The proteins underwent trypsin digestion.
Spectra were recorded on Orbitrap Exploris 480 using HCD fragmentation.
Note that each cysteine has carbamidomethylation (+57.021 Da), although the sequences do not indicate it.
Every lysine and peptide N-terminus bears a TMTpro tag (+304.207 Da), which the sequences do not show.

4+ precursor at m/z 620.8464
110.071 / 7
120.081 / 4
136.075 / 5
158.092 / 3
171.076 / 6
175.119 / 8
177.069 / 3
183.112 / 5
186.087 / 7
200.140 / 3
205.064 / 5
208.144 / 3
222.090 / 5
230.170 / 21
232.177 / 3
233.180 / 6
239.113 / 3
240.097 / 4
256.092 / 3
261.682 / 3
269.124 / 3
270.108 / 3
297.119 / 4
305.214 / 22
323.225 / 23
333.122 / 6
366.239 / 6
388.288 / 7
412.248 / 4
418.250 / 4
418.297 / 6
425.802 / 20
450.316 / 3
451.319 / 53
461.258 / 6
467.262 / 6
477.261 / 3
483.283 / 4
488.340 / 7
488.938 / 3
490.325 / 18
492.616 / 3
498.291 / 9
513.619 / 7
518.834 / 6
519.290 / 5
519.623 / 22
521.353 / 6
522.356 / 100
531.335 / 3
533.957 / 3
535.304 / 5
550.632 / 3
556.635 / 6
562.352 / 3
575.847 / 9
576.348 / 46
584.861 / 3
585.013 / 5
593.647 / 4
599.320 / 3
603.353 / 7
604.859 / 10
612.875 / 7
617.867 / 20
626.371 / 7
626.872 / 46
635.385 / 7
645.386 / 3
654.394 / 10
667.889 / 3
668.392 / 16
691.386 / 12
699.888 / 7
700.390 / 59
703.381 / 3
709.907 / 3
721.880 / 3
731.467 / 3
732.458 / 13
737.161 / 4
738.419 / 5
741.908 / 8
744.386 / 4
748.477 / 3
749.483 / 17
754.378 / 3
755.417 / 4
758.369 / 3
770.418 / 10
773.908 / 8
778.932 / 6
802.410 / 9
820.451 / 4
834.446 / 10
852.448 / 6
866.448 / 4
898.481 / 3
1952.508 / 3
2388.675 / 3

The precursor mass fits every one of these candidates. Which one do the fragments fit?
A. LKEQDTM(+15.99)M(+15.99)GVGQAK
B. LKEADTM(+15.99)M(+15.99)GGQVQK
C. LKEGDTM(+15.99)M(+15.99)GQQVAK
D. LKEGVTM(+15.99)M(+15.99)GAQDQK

C; LKEGDTM(+15.99)M(+15.99)GQQVAK. Matched b and y fragment ions: 6 for A, 4 for B, 14 for C and 5 for D.

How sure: confident
Assignments: 522.356 y2; 700.390 b7²⁺; 451.319 y1; 576.348 b5²⁺; 626.872 b6²⁺; 305.214 intact tag; 617.867 b6-H2O²⁺; 425.802 b2²⁺; 490.325 b3²⁺; 749.483 y4; 732.458 y4-NH3; 691.386 b7-H2O²⁺; 802.410 b9²⁺; 773.908 b8²⁺; 186.087 internal GQ; 518.834 b4²⁺; 418.297 b1; 333.122 internal M(+15.99)GQ; 205.064 internal M(+15.99)G; 866.448 b10²⁺; 731.467 y4-H2O; 177.069 internal M(+15.99)G-CO; 562.352 internal KE; 158.092 internal GQ-CO; 261.682 y2²⁺